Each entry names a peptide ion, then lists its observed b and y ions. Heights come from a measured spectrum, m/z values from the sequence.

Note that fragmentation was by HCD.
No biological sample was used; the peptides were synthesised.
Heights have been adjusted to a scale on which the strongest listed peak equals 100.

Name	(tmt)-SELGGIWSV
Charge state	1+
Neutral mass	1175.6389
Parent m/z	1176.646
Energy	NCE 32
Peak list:
> 317.20 12 <b1>
> 391.20 2 <y3>
> 446.24 52 <b2>
> 559.33 37 <b3>
> 616.35 28 <b4>
> 673.37 100 <b5>
> 731.41 1 <y7>
> 786.46 91 <b6>
> 972.54 35 <b7>
> 1059.57 18 <b8>
$$$$

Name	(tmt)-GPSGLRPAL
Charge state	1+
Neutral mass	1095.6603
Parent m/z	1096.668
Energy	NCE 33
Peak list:
> 287.19 11 <b1>
> 300.19 4 <y3>
> 456.29 6 <y4>
> 471.28 9 <b3>
> 528.30 19 <b4>
> 569.38 4 <y5>
> 626.40 11 <y6>
> 641.38 26 <b5>
> 713.43 4 <y7>
> 797.48 100 <b6>
> 810.48 7 <y8>
> 965.57 11 <b8>
$$$$

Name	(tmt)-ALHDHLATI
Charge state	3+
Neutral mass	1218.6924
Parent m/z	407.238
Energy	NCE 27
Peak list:
> 132.10 24 <y1>
> 233.15 23 <y2>
> 276.18 2 <b3++>
> 301.21 2 <b1>
> 333.69 5 <b4++>
> 402.22 100 <b5++>
> 414.29 5 <b2>
> 458.76 61 <b6++>
> 494.28 63 <b7++>
> 544.81 12 <b8++>
> 551.35 4 <b3>
> 666.38 19 <b4>
> 803.44 3 <b5>
$$$$

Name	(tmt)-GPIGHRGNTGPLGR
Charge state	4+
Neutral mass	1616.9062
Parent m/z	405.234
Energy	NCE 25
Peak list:
> 175.12 7 <y1>
> 221.64 55 <y4++>
> 232.14 26 <y2>
> 250.15 7 <y5++>
> 283.17 2 <b6+++>
> 287.19 42 <b1>
> 300.68 1 <y6++>
> 302.18 1 <b7+++>
> 340.20 14 <b8+++>
> 345.22 48 <y3>
> 355.53 7 <y10+++>
> 373.88 29 <b9+++>
> 374.54 7 <y11+++>
> 384.24 9 <b2>
> 392.89 51 <b10+++>
> 424.26 5 <b6++>
> 442.28 100 <y4>
> 452.77 2 <b7++>
> 464.26 6 <y9++>
> 497.33 6 <b3>
> 499.30 20 <y5>
> 509.79 42 <b8++>
> 532.79 16 <y10++>
> 554.35 10 <b4>
> 560.31 10 <b9++>
> 561.30 72 <y11++>
> 588.83 91 <b10++>
> 600.35 2 <y6>
> 617.84 6 <y12++>
> 771.41 2 <y8>
$$$$